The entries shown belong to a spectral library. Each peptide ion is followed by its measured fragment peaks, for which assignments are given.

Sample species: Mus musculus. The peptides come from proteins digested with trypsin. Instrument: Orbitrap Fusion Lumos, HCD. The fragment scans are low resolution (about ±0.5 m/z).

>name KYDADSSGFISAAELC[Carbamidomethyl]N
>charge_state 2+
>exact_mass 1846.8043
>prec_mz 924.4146
#m/z  rel_int  ion
120.2  0.07  immonium F
129.2  0.10
131.4  0.07
133.2  0.20  y1
185.4  0.05
201.4  0.14
230.2  0.07
231.5  0.09
246.6  0.09
272.3  0.07
274.4  0.34  b2-H2O
275.4  0.14
276.2  0.22  y2-NH3
293.2  1.00  y2
294.4  0.14
314.4  0.09
331.4  0.07
341.1  0.06
359.3  0.11
385.4  0.13
389.1  0.06
403.3  0.07
406.4  0.31  y3
407.4  0.11
450.4  0.07  a4
454.3  0.06
472.5  0.21
474.4  0.07
476.5  0.06
494.2  0.07
535.3  0.10  y4
545.4  0.08
569.5  0.12
575.3  0.07  b5-H2O
577.1  0.08
577.9  0.08
593.3  0.14  b5
606.3  0.13  y5
607.6  0.09
613.1  0.20
621.9  0.07  b12(2+)
632.5  0.09
640.2  0.06
648.7  0.11
657.6  0.31  b13(2+)
662.3  0.05  b6-H2O
675.8  0.10
677.6  0.13  y6
678.6  0.07  y6+i
680.4  0.14  b6
681.4  0.14
713.2  0.08
721.9  0.13
722.5  0.08
764.4  0.15  y7
765.5  0.08  y7+i
769.9  0.06
778.7  0.08
971.8  0.06
1084.8  0.12  b10
1086.0  0.06  b10+i
1242.7  0.09  b12
1243.7  0.08  b12+i
1313.8  0.06  b13
Confidence: confident